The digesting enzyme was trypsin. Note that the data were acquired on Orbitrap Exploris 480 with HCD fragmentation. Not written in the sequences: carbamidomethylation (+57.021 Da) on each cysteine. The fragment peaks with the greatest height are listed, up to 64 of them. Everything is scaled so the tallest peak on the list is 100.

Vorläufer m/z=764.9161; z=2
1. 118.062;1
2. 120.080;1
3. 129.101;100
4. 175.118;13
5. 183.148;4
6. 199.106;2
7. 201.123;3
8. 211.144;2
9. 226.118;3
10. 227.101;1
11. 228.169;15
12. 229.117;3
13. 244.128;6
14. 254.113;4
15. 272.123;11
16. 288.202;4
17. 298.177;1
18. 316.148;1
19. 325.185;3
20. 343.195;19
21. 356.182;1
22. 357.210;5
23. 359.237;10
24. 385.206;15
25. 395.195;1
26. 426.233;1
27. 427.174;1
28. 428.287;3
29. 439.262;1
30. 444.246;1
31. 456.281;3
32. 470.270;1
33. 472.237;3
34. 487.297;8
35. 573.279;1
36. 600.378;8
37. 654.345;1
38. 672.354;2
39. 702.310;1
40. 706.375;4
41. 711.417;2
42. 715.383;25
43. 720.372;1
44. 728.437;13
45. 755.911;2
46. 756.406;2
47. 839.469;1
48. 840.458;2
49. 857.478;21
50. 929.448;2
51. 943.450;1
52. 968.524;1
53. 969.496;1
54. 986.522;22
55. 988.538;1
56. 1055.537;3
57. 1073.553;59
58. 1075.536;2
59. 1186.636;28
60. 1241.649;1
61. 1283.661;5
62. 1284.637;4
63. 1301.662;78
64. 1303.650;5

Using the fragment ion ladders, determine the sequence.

In neutral form, the 2+ precursor at m/z 764.9161 has a mass of 1527.818 Da.

The y ladder begins at 19.018 (water plus a proton) and is read from the C-terminus:
y1 175.118: +156.100 = R
y2 288.202: +113.084 = L/I
y3 359.237: +71.035 = A
y4 487.297: +128.060 = Q
y5 600.378: +113.081 = L/I
y6 728.437: +128.059 = Q
y7 857.478: +129.041 = E
y8 986.522: +129.044 = E
y9 1073.553: +87.031 = S
y10 1186.636: +113.083 = L/I
y11 1301.662: +115.026 = D
MH+ exceeds the last y ion by 227.16, corresponding to a mass that would fit K + V

Reading the b ions from the N-terminus, with a proton (1.007) as the start:
b2 228.169: +227.162 = a mass that would fit K + V
b3 343.195: +115.026 = D
b4 456.281: +113.086 = L/I
b6 672.354: +216.073 = a mass that would fit D + T, or E + S
b8 929.448: +257.094 = a mass that would fit C(+57.02) + P, or E + Q

Sequence with mass gaps: (227.162 Da)DLSEEQLQALR. Read L as L or I.

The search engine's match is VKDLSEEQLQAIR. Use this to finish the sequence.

The gap of 227.162 is VK, calculated 227.163.
Its calculated mass is 1527.826 Da, and the precursor gives 1527.818.

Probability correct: 0.99
Ion assignments: 175.118 [y1], 288.202 [y2], 359.237 [y3], 487.297 [y4], 600.378 [y5], 728.437 [y6], 857.478 [y7], 986.522 [y8], 1073.553 [y9], 1186.636 [y10], 1301.662 [y11], 715.383 [y12++], 228.169 [b2], 343.195 [b3], 456.281 [b4], 672.354 [b6], 929.448 [b8], 470.270 [y4-NH3], 711.417 [y6-NH3], 839.469 [y7-H2O], 840.458 [y7-NH3], 969.496 [y8-NH3], 1055.537 [y9-H2O], 1283.661 [y11-H2O], 1284.637 [y11-NH3], 706.375 [y12-H2O++], 211.144 [b2-NH3], 325.185 [b3-H2O], 654.345 [b6-H2O], 428.287 [a4], 755.911 [precursor-H2O++], 756.406 [precursor-NH3++], 201.123 [LS internal], 229.117 [DL internal], 244.128 [KD internal], 316.148 [DLS internal], 357.210 [KDL internal], 444.246 [KDLS internal]